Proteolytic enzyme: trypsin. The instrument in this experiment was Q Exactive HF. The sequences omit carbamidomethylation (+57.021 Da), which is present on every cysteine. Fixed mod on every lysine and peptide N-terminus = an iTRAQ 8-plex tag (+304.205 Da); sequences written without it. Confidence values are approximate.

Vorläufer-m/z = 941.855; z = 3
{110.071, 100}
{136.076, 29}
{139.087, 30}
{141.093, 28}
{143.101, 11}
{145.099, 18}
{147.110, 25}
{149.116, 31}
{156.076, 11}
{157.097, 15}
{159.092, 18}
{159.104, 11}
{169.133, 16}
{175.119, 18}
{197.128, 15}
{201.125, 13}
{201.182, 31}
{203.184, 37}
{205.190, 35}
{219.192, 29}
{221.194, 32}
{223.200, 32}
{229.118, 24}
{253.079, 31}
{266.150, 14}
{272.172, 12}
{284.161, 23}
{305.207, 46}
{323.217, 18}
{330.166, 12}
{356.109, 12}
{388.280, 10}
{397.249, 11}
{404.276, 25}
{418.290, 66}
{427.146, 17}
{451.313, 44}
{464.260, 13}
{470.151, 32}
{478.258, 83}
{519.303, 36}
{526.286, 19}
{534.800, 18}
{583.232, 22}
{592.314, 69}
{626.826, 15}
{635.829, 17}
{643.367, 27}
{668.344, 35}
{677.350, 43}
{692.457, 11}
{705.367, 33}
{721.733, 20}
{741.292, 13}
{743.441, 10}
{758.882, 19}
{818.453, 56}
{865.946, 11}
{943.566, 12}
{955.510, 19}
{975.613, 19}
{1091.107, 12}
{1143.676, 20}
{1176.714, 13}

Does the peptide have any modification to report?
No.

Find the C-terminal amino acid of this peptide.
The residue is valine (V).

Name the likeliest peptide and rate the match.
1) VDGELHIDSTYLTKPVSLEV (99%)

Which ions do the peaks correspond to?
imm(H) at 110.071 | b6^2+ at 478.258 | b8^2+ at 592.314 | b5 at 818.453 | b10-18^2+ at 677.350 | b2 at 519.303 | b4 at 705.367 | imm(Y) at 136.076 | y6 at 643.367 | b1 at 404.276 | y2-18 at 229.118 | PVS internal at 284.161 | b11-18^2+ at 758.882 | PVSLE internal at 526.286 | b6 at 955.510 | b7^2+ at 534.800 | b9^2+ at 635.829 | b9-18^2+ at 626.826 | PVS-18 internal at 266.150 | y8 at 1176.714 | b14^2+ at 1091.107 | SLE internal at 330.166 | b13-18^2+ at 865.946

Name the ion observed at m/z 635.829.
The identity of the m/z 635.829 peak is b9^2+: the first 9 residues (VDGELHIDS), charge 2+.

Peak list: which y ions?
y6 and y8.

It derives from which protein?
Beta-1,3-glucan-binding protein (C7M84_011247, A0A3R7M1N6), residues 467 to 486.